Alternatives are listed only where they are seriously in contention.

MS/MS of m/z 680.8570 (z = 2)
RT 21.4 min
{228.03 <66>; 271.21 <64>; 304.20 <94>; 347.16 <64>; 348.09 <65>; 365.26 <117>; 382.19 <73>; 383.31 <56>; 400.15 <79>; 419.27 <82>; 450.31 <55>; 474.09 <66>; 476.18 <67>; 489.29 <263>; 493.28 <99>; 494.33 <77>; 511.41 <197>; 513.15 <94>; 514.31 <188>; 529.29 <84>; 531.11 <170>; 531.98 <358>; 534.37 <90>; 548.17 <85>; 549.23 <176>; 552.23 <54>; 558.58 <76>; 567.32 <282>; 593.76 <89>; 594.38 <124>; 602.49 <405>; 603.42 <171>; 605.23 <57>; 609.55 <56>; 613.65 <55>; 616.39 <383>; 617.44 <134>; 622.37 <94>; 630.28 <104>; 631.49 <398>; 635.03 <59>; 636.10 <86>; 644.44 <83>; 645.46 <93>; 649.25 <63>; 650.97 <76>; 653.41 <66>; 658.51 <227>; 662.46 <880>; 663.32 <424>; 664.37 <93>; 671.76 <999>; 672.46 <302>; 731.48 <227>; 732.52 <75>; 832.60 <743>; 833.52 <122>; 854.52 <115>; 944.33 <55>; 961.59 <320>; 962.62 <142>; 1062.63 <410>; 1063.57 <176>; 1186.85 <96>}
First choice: VGAATETELK(+57.02)ER (0.70) / VGAATETELKE(+57.02)R (0.20)
Organism: Bacillus subtilis
Neutral mass: 1359.699 Da
Peak labels (first sequence): a(4) 271.21, y(2) 304.20, b(5)-H2O 382.19, b(5) 400.15, y(3) 489.29, b(6)-H2O 511.41, b(6) 529.29, y(8)++ 531.98, y(9)++ 567.32, y(4) 602.49, y(4) 13C 603.42, y(11)-H2O++ 622.37, b(7) 630.28, y(11)++ 631.49, parent-H2O++ 671.76, y(5) 731.48, y(5) 13C 732.52, y(6) 832.60, y(6) 13C 833.52, b(9)-H2O 854.52, y(7) 961.59, y(7) 13C 962.62, y(8) 1062.63, y(8) 13C 1063.57

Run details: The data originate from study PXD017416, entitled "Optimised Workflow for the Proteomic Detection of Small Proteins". The sample was obtained from Bacillus subtilis subsp. subtilis str. 168. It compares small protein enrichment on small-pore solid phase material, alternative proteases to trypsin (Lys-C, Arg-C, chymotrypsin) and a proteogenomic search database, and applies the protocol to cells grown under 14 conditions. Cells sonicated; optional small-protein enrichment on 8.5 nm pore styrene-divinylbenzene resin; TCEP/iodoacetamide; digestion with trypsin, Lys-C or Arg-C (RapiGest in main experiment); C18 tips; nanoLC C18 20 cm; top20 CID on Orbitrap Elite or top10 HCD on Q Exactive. Sample details: strain: 168 trp+; material: cells; extract: trypsin digest; method: LTQ Orbitrap Elite, CID. Digest: trypsin. For these spectra the fragmentation method was CID. Fragment m/z values are accurate only to about 0.5.